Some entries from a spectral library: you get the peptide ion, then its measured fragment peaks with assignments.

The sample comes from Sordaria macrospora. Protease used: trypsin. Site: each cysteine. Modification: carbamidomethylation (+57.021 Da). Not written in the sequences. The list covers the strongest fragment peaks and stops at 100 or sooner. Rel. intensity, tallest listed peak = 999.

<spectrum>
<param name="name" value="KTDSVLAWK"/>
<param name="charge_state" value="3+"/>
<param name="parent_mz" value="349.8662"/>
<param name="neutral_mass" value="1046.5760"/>
<mz>79.198 79.204 82.908 84.045 84.081 86.097 91.195 99.056 101.107 120.081 126.422 126.438 126.460 129.102 130.086 132.081 136.076 140.748 147.113 153.102 157.134 157.815 159.092 170.060 171.113 173.282 175.118 183.150 185.127 187.086 194.546 216.116 230.128 258.123 259.160 268.130 286.102 286.138 288.171 296.904 298.155 299.170 301.789 315.180 316.165 333.192 345.176 369.173 371.243 404.229 414.197 432.209 436.242 482.279 485.277 487.271 495.254 503.284 513.264 517.314 531.277 550.265 551.268 641.331 739.338 743.480</mz>
<int>16 19 12 13 613 999 14 72 15 408 20 22 17 249 149 53 30 14 388 16 37 16 390 22 38 16 57 37 20 120 14 75 113 128 20 23 27 20 90 32 27 34 44 29 79 375 64 20 30 470 268 252 29 19 19 94 39 50 120 428 202 32 84 18 31 91</int>
<assignment>"" "" "" "" "imm K-NH3" "imm L/I" "" "" "a1+" "" "" "" "" "y1-H2O+" "y1-NH3+" "" "" "" "y1+" "" "int(LA-CO)" "" "imm W" "" "" "" "" "" "int(LA)" "" "" "" "int(AW-CO)" "int(AW)" "y4++" "" "" "" "" "" "" "" "" "y2-H2O+" "y2-NH3+" "y2+" "b3+" "" "" "y3+" "b4-H2O+" "b4+" "" "" "" "" "" "a5+" "b5-H2O+" "y4+" "b5+" "" "" "" "" ""</assignment>
</spectrum>
Posterior probability: 99%

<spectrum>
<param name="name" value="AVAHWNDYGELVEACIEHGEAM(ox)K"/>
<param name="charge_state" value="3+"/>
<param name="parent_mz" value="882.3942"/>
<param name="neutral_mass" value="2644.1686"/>
<mz>185.089 185.165 187.071 197.026 201.123 209.103 229.118 230.078 267.149 295.144 300.154 304.161 344.656 350.132 351.213 365.184 379.207 395.176 487.250 537.291 545.740 551.250 565.289 572.741 581.258 587.285 620.276 624.309 630.879 645.775 679.323 688.310 698.314 735.338 753.346 781.012 794.359 796.347 799.335 802.346 814.364 817.348 826.023 831.378 832.913 833.904 838.378 842.406 851.375 861.391 866.425 867.444 876.725 930.423 957.425 973.381 1009.441 1014.444 1015.425 1026.467 1027.456 1041.444 1090.474 1091.452 1093.499 1097.505 1098.490 1102.477 1115.491 1125.482 1126.463 1134.499 1141.494 1143.481 1145.468 1161.499 1171.014 1177.029 1203.019 1206.555 1208.516 1226.540 1238.521 1240.558 1250.524 1256.564 1272.510 1290.542 1325.592 1326.610 1355.620 1389.577 1390.601 1484.662 1503.665 1556.693 1688.756 1716.704 1717.732 2067.905</mz>
<int>22 21 52 48 23 55 53 24 109 48 39 20 20 21 118 64 135 24 82 61 24 124 100 20 49 50 25 49 39 41 57 139 20 22 41 25 178 22 31 80 20 168 23 20 20 75 30 26 20 81 35 27 20 118 168 24 63 92 105 120 70 83 93 73 19 125 81 56 23 24 23 90 61 999 56 277 28 24 34 34 34 154 22 22 26 480 43 410 46 56 124 65 114 47 26 43 40 28 28 101</int>
<assignment>"" "" "int(GE)" "" "int(VE-CO)" "int(AH)" "int(VE)" "int(ND)" "" "" "int(GEL)" "" "y6++" "int(YGE)" "a4+" "y3+" "b4+" "" "y5-CH4SO+" "a5+" "y9++" "y5+" "b5+" "y10-NH3++" "y10++" "" "b11-NH3++" "y6-CH4SO+" "" "y11++" "b6+" "y6+" "" "" "y7-CH4SO+" "" "b7+" "" "y7-H2O+" "" "" "y7+" "" "" "" "" "" "" "" "" "" "" "p-NH3+++" "y8+" "b8+" "" "" "b9+" "" "y9-CH4SO+" "" "" "y9+" "" "" "y10-CH4SO+" "" "" "a10+" "b10-H2O+" "b10-NH3+" "" "" "b10+" "" "y10+" "" "" "" "" "" "y11-CH4SO+" "" "" "" "b11+" "y11-H2O+" "y11+" "" "" "b12+" "" "" "b13+" "" "" "y15+" "" "" ""</assignment>
</spectrum>
Posterior probability: 99%